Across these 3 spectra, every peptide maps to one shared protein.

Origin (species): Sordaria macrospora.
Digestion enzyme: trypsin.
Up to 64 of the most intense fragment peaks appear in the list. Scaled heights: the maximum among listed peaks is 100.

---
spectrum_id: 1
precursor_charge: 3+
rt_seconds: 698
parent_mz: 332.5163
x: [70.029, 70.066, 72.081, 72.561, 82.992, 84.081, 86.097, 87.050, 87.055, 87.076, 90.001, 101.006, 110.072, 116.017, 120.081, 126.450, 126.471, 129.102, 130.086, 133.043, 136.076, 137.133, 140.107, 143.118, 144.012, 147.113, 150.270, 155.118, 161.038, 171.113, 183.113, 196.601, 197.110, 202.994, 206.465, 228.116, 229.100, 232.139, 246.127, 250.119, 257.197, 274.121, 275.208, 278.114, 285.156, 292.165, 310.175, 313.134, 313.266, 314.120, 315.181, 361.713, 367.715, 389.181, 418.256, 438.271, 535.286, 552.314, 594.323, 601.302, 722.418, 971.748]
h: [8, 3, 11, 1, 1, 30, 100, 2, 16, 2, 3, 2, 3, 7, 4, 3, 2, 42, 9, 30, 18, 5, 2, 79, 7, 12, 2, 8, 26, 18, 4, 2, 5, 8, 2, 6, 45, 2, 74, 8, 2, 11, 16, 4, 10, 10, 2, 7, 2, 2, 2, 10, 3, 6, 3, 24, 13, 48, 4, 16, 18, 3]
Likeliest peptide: C(cam)IGLNYKK - almost certain, 99%
Annotation: 86.097 [L/I immonium], 143.118 [internal IG-CO], 246.127 [a(2)], 552.314 [y(4)], 129.102 [y(1)-H2O], 84.081 [K-NH3 immonium], 133.043 [a(1)], 438.271 [y(3)], 136.076 [Y immonium], 722.418 [y(6)], 171.113 [internal IG], 275.208 [y(2)], 87.055 [N immonium], 535.286 [y(4)-NH3], 147.113 [y(1)], 274.121 [b(2)], 361.713 [y(6) 2+], 292.165 [internal YK], 285.156 [internal GLN], 130.086 [y(1)-NH3], 250.119 [internal NY-CO], 313.134 [b(3)-H2O], 278.114 [internal NY], 418.256 [y(7) 2+], 257.197 [y(2)-H2O]

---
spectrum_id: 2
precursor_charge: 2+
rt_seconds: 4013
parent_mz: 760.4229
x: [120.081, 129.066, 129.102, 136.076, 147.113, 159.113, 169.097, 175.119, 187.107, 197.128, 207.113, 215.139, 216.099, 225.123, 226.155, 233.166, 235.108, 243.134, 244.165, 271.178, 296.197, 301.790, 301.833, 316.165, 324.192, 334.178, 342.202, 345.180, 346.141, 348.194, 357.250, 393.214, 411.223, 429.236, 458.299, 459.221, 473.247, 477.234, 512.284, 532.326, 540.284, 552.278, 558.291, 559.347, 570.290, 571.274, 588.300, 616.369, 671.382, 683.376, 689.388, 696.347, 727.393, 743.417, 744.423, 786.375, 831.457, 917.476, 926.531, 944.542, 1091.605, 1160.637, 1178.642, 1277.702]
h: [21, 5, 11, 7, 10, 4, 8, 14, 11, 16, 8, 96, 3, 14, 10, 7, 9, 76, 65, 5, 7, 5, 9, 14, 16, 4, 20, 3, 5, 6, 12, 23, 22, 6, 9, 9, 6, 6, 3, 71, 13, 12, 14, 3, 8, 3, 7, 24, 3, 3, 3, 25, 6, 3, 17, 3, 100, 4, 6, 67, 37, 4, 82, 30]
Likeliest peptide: EIVSFLSQGTTLPK - almost certain, 99%
Annotation: 831.457 [y(8)], 215.139 [a(2)], 1178.642 [y(11)], 243.134 [b(2)], 944.542 [y(9)], 244.165 [y(2)], 1091.605 [y(10)], 1277.702 [y(12)], 616.369 [y(6)], 411.223 [b(4)-H2O], 120.081 [F immonium], 342.202 [b(3)], 744.423 [y(7)], 324.192 [b(3)-H2O], 225.123 [b(2)-H2O], 558.291 [b(5)-H2O], 316.165 [internal VSF-H2O], 357.250 [y(3)], 187.107 [internal VS], 129.102 [y(1)-H2O], 226.155 [y(2)-H2O], 147.113 [y(1)], 235.108 [internal SF], 458.299 [y(4)], 169.097 [internal VS-H2O], 207.113 [internal SF-CO], 429.236 [b(4)], 727.393 [y(7)-NH3], 926.531 [y(9)-H2O], 348.194 [internal SFL], 334.178 [internal VSF], 1160.637 [y(11)-H2O], 159.113 [internal VS-CO], 689.388 [b(6)], 559.347 [y(5)], 216.099 [internal SQ], 671.382 [b(6)-H2O]

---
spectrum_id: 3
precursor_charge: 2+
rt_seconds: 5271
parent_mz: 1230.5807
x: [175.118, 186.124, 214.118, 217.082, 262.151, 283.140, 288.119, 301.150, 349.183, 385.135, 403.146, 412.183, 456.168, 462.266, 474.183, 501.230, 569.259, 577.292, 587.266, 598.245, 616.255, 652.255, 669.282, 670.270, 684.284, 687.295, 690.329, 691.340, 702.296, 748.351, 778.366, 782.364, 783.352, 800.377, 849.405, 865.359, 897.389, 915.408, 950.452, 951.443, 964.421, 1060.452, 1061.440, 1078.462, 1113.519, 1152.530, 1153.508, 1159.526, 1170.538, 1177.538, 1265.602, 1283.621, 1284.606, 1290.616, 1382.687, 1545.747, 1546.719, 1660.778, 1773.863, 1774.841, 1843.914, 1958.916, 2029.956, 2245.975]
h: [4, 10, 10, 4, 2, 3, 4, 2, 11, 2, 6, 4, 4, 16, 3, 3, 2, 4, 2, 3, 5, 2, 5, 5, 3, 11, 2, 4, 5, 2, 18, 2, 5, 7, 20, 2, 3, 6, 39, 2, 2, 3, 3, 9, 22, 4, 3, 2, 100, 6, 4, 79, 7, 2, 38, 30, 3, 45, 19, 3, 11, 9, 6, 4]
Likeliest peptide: NVSEADALDYVLGYTASNDISSR - almost certain, 99%
Annotation: 1170.538 [y(11)], 1283.621 [y(12)], 1660.778 [y(15)], 950.452 [y(9)], 1382.687 [y(13)], 1545.747 [y(14)], 1113.519 [y(10)], 849.405 [y(8)], 1773.863 [y(16)], 778.366 [y(7)], 462.266 [y(4)], 349.183 [y(3)], 687.295 [b(7)], 214.118 [b(2)], 186.124 [a(2)], 1078.462 [b(10)], 800.377 [b(8)], 915.408 [b(9)], 1177.538 [b(11)], 403.146 [internal SEAD], 669.282 [b(7)-H2O], 616.255 [b(6)], 783.352 [b(8)-NH3], 670.270 [b(7)-NH3], 288.119 [internal SEA], 217.082 [internal SE], 577.292 [y(5)], 1152.530 [y(11)-H2O], 175.118 [y(1)], 691.340 [y(6)], 412.183 [b(4)-H2O], 1265.602 [y(12)-H2O], 1060.452 [b(10)-H2O], 1061.440 [b(10)-NH3], 501.230 [b(5)], 897.389 [b(9)-H2O], 1153.508 [y(11)-NH3], 283.140 [b(3)-H2O], 598.245 [b(6)-H2O], 262.151 [y(2)], 782.364 [b(8)-H2O], 1159.526 [b(11)-H2O], 1290.616 [b(12)], 301.150 [b(3)]

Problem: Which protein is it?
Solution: Fumarylacetoacetase-like C-terminal domain-containing protein (SMACR_01852, A0A8S9A0D3).

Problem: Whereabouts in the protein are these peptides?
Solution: CIGLNYKK (80-87), NVSEADALDYVLGYTASNDISSR (146-168), EIVSFLSQGTTLPK (231-244).

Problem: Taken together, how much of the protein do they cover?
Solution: 45 of its 291 residues (15%).